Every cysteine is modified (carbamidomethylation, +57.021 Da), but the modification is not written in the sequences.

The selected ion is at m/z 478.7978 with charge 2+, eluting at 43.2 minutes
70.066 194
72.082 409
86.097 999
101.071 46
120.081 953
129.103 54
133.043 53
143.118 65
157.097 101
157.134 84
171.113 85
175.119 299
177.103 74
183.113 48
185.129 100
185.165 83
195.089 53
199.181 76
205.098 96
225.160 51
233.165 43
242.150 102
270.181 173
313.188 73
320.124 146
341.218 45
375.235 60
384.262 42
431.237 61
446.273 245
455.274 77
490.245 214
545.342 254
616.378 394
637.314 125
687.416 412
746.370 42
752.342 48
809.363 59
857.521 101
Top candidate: VGLAAVASLR
Confidence: 0.99
Modified residues: none; Chemical formula: C42H77N13O12; Monoisotopic mass: 955.5815 Da; Precursor mass error: -0.4 ppm; Backbone bonds with an ion: 8 of 9; Protein: RNA polymerase sigma factor 70 region 4 type 2 domain-containing protein (FRAAL0117, Q0RUE3); Taxon: Frankia alni; Neutral mass: 955.581 Da; Order taken from the database: S8-L9
Interpreted peaks: 175.119 -> y1, 375.235 -> y3, 446.273 -> y4, 545.342 -> y5, 616.378 -> y6, 687.416 -> y7, 857.521 -> y9, 157.097 -> b2, 270.181 -> b3, 341.218 -> b4, 129.103 -> a2, 143.118 -> internal-GL-CO, 157.134 -> internal-LA-CO, 171.113 -> internal-GL, 185.129 -> internal-LA, 242.150 -> internal-GLA, 313.188 -> internal-GLAA, 72.082 -> imm(V), 86.097 -> imm(L/I)
Probably mixed in: FGDFPSMR, charge 2, m/z 478.72; its peaks: 205.098 -> b2, 320.124 -> b3, 490.245 -> y4, 637.314 -> y5, 752.342 -> y6, 809.363 -> y7

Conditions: The biological source of the sample is Frankia alni ACN14a. Conditions of this sample: strain: ACN14a. The enzyme used for digestion was trypsin. Data acquired on Q Exactive.